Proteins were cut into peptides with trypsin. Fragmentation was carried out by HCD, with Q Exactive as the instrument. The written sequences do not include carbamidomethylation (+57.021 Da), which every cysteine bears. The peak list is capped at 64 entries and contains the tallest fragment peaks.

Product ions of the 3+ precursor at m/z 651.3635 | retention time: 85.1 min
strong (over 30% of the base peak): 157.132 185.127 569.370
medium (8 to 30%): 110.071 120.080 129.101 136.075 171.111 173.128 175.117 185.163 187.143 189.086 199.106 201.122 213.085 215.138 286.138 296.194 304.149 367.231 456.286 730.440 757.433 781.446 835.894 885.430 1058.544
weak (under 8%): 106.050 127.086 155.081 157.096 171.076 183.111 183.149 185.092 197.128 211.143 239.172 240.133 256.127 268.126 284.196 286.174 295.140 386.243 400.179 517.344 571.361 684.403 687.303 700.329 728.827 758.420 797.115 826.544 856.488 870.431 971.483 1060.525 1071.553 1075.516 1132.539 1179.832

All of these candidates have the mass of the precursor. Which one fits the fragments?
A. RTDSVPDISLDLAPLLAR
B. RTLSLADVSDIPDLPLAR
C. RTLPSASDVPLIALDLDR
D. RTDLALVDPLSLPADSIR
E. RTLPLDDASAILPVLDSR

RTLSLADVSDIPDLPLAR, option B. Matched b and y ion counts: 3 for A, 9 for B, 1 for C, 1 for D and 1 for E.

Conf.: 0.99
Fragment matches:
y1 175.117
y4 456.286
y5 569.370
y6 684.403
y7 781.446
b5 571.361
b7 757.433
b8 856.488
b10 1058.544